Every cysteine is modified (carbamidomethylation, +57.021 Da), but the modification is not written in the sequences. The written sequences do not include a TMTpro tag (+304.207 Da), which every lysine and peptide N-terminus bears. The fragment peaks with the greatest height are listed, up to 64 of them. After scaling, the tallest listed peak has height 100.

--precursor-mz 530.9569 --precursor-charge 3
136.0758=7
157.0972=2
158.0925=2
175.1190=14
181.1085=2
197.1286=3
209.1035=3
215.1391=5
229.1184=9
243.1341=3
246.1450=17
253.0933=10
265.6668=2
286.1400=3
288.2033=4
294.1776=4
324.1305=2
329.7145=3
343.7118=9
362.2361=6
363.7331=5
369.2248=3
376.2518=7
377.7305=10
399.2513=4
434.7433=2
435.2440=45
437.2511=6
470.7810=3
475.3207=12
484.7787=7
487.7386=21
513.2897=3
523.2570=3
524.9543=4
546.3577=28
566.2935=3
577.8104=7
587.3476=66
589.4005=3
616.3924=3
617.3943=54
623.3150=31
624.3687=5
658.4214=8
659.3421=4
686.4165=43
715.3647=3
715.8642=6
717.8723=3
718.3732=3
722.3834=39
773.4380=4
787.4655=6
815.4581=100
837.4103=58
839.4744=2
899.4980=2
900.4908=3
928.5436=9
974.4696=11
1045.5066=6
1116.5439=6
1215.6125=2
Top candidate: AVAAHDVGEYVR (0.99)
Modified residues: only the fixed ones | Theoretical neutral mass: 1589.8486 Da | Matched intensity: 55% | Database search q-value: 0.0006 | Protein match: V-type proton ATPase subunit H (Atp6v1h, Q8BVE3) | Position in protein: 408-419 | Taxon: Mus musculus | Residues the ladder does not order: none
Peaks accounted for:
175.1190: y1
437.2511: y3
566.2935: y4
623.3150: y5
722.3834: y6
837.4103: y7
974.4696: y8
487.7386: y8(2+)
1045.5066: y9
523.2570: y9(2+)
1116.5439: y10
1215.6125: y11
376.2518: b1
475.3207: b2
546.3577: b3
617.3943: b4
377.7305: b5(2+)
435.2440: b6(2+)
484.7787: b7(2+)
513.2897: b8(2+)
577.8104: b9(2+)
659.3421: b10(2+)
158.0925: y1-NH3
589.4005: a4
524.9543: precursor-H2O(3+)
157.0972: int. VG
181.1085: int. AH-CO
209.1035: int. AH
253.0933: int. HD
286.1400: int. VGE
324.1305: int. AHD
136.0758: imm. Y

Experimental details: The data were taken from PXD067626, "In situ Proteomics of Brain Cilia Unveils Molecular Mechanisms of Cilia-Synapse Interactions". Sample species: Mus musculus. Experimental condition: extract: streptavidin-enriched biotinylated proteins; fraction: fraction 3. enzyme=trypsin. Fragmentation used: HCD.